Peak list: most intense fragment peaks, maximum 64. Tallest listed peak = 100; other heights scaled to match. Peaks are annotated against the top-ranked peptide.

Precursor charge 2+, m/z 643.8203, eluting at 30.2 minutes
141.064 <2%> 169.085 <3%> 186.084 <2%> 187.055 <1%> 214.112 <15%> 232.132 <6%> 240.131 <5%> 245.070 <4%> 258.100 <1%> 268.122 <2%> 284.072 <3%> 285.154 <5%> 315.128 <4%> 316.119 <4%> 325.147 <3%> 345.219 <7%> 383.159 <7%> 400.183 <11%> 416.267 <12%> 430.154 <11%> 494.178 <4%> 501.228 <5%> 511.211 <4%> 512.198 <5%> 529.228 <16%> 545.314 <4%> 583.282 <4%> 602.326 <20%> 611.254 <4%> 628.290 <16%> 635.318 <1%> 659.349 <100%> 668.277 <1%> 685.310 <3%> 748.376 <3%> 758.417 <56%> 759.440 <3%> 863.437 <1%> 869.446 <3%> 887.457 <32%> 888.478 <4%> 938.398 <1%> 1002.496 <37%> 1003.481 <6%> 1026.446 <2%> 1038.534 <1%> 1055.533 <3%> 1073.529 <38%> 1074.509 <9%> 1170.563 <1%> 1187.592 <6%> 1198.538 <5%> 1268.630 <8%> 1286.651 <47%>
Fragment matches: y2 = 232.132; y3 = 345.219; y4 = 416.267; y5 = 545.314; y6 = 602.326; y7 = 659.349; y8 = 758.417; y9 = 887.457; y10 = 1002.496; y11 = 1073.529; y12 = 1187.592; b2 = 214.112; b3 = 285.154; b4 = 400.183; b5 = 529.228; b6 = 628.290; b7 = 685.310; b11 = 1055.533; y9-H2O = 869.446; y12-NH3 = 1170.563; b3-NH3 = 268.122; b4-NH3 = 383.159; b5-H2O = 511.211; b5-NH3 = 512.198; b6-NH3 = 611.254; b7-NH3 = 668.277; a5 = 501.228; p-NH3 2+ = 635.318; p = 1286.651; int NA = 186.084; int GGEA = 315.128; int ADE = 316.119; int NADE = 430.154
Best hit: VNADEVGGEALGR
Probability: 99%
Elemental formula: C52H87N17O21
Calculated mass: 1285.6262 Da
Mass error: -0.2 ppm
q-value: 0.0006
Measured neutral mass: 1285.626 Da
Stretches of unproven order: G12-R13

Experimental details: Protease used: trypsin.